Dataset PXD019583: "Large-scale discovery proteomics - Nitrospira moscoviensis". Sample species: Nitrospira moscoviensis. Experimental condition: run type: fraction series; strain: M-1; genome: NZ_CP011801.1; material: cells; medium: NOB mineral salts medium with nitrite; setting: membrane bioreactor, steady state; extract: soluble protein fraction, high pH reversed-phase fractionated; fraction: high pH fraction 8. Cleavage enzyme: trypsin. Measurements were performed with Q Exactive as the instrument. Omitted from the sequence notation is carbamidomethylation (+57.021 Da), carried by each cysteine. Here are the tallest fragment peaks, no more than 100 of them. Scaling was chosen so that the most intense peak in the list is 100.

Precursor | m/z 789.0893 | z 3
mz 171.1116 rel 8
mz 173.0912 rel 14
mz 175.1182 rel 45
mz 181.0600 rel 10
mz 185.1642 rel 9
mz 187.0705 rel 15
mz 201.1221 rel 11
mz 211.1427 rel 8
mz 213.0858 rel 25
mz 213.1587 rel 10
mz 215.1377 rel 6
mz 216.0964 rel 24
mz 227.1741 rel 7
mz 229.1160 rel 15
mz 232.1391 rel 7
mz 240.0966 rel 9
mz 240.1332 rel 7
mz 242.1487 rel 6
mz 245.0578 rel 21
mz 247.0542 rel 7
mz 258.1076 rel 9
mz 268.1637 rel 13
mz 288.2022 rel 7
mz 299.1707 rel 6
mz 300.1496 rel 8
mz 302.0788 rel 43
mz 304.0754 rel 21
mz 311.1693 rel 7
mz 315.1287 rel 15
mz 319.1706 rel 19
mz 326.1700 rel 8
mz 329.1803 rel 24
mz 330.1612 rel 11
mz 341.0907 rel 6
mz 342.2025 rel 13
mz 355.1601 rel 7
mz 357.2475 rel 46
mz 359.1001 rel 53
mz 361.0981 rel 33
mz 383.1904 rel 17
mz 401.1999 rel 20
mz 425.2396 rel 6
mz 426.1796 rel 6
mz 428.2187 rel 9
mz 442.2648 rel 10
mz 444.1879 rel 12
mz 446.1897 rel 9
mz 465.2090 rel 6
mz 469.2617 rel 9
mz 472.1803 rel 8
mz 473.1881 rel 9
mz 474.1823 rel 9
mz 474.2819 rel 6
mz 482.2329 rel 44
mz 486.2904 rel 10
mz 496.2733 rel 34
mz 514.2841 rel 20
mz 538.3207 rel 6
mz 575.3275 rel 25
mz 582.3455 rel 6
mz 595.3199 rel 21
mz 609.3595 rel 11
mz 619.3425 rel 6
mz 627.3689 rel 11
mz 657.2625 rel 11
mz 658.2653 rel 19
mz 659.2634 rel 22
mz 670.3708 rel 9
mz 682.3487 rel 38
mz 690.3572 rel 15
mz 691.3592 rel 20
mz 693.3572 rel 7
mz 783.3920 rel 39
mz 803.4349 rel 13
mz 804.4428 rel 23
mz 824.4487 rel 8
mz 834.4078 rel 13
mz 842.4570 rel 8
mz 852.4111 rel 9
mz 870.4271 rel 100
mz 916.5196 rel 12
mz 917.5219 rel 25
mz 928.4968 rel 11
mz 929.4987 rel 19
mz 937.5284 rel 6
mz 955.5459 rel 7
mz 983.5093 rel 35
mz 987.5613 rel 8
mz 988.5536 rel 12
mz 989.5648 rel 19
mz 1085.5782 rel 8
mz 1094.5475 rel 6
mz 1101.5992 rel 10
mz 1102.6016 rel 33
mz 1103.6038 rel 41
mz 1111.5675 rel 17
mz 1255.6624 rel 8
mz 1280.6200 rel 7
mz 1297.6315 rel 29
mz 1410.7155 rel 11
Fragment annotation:
* 175.1182 = y1
* 232.1391 = y2
* 319.1706 = y3
* 482.2329 = y4
* 595.3199 = y5
* 682.3487 = y6
* 783.3920 = y7
* 870.4271 = y8
* 983.5093 = y9
* 1111.5675 = y10
* 1297.6315 = y12
* 1410.7155 = y13
* 173.0912 = b2
* 401.1999 = b4
* 514.2841 = b5
* 627.3689 = b6
* 842.4570 = b8
* 955.5459 = b9
* 465.2090 = y4-NH3
* 852.4111 = y8-H2O
* 1094.5475 = y10-NH3
* 268.1637 = b3-H2O
* 383.1904 = b4-H2O
* 496.2733 = b5-H2O
* 609.3595 = b6-H2O
* 824.4487 = b8-H2O
* 937.5284 = b9-H2O
* 486.2904 = a5
* 311.1693 = internal-ISQ-H2O
* 315.1287 = internal-GEQ
* 329.1803 = internal-ISQ
* 330.1612 = internal-TID
* 342.2025 = internal-IDL
* 442.2648 = internal-LISQ
Ranking:
  ATIDLISQILGEQLSTSIYSGR (confidence 99%)
Modified residues: none; Theoretical neutral mass: 2364.2537 Da; Mass error: -3.2 ppm; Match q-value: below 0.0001; Stretches of unproven order: A1-T2, I3-D4, S7-Q8, G11-E12